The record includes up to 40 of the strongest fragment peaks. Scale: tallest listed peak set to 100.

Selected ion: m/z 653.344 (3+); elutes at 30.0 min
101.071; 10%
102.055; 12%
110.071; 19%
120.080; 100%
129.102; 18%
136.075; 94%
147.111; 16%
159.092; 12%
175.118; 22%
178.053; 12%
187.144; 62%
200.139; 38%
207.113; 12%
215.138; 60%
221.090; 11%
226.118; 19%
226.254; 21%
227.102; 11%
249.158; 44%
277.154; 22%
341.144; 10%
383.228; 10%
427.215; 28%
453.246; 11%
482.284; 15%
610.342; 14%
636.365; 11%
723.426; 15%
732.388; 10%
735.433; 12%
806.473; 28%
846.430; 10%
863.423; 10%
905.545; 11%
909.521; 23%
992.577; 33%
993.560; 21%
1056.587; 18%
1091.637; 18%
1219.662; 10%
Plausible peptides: {"LYLGYEYFSVIQHLGR": 0.99}
Modified residues: none | Elemental formula: C94H136N22O24 | Calculated mass: 1957.0098 Da | Bonds covered: 8 of 15 | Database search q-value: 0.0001 | Neutral mass: 1957.010 Da
Identified fragments: 101.07 -> imm Q, 102.06 -> imm E, 110.07 -> imm H, 120.08 -> imm F, 136.08 -> imm Y, 175.12 -> y1, 221.09 -> internal-GY, 249.16 -> a2, 277.15 -> b2, 482.28 -> y4, 610.34 -> y5, 723.43 -> y6, 909.52 -> y8, 1056.59 -> y9, 1219.66 -> y10

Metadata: enzyme=trypsin. The spectra were recorded on Orbitrap Exploris 480.